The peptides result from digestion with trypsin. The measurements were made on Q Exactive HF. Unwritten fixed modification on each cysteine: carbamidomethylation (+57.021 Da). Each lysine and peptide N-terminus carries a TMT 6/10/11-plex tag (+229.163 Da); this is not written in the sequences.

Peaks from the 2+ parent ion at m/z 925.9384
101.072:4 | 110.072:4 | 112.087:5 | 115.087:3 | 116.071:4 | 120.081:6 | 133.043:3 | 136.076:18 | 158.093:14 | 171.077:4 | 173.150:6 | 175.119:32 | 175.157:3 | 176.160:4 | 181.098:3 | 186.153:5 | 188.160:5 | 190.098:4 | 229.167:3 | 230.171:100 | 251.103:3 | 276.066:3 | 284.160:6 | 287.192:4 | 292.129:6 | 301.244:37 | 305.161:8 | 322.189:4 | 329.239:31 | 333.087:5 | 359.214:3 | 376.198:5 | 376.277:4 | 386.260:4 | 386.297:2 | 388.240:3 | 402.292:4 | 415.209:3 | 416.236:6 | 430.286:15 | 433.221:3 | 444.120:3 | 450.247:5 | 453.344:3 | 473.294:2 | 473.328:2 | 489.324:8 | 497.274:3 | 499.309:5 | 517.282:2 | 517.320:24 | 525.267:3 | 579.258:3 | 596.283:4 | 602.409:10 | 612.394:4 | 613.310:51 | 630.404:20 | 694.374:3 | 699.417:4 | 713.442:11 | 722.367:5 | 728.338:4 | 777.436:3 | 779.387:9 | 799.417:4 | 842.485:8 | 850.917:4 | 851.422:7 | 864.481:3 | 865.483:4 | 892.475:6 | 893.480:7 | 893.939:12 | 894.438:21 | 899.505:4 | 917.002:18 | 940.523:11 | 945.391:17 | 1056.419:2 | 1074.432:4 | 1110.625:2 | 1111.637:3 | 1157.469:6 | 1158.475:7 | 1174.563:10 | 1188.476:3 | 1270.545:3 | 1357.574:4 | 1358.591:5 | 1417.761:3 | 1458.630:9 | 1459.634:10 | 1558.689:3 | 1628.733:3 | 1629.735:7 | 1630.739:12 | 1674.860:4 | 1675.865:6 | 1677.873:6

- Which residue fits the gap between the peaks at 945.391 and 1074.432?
  The gap comes to 129.041. The residue that fits is glutamate (E), residue mass 129.043.

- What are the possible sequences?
  VTSLM[Oxidation]EGCDYQFR (confidence 99%)

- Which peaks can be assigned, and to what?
  m/z 175.119: y1
m/z 322.189: y2
m/z 450.247: y3
m/z 613.310: y4
m/z 728.338: y5
m/z 945.391: y7
m/z 1074.432: y8
m/z 329.239: b1
m/z 430.286: b2
m/z 517.320: b3
m/z 630.404: b4
m/z 777.436: b5
m/z 158.093: y1-NH3
m/z 305.161: y2-NH3
m/z 433.221: y3-NH3
m/z 596.283: y4-NH3
m/z 1056.419: y8-H2O
m/z 1157.469: y9-CH4SO
m/z 1458.630: y12-CH4SO
m/z 499.309: b3-H2O
m/z 612.394: b4-H2O
m/z 713.442: b5-CH4SO
m/z 842.485: b6-CH4SO
m/z 899.505: b7-CH4SO
m/z 1174.563: b9-CH4SO
m/z 301.244: a1
m/z 402.292: a2
m/z 489.324: a3
m/z 602.409: a4
m/z 893.939: precursor-CH4SO++
m/z 333.087: internal GCD
m/z 101.072: immonium Q
m/z 112.087: immonium R-NH3
m/z 120.081: immonium F
m/z 133.043: immonium C(cam)
m/z 136.076: immonium Y
m/z 230.171: intact tag
m/z 894.438: precursor-CH4SO++ isotope
m/z 1158.475: y9-CH4SO isotope
m/z 1459.634: y12-CH4SO isotope

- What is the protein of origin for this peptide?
  Titin (Ttn, A2ASS6), residues 31091 to 31103.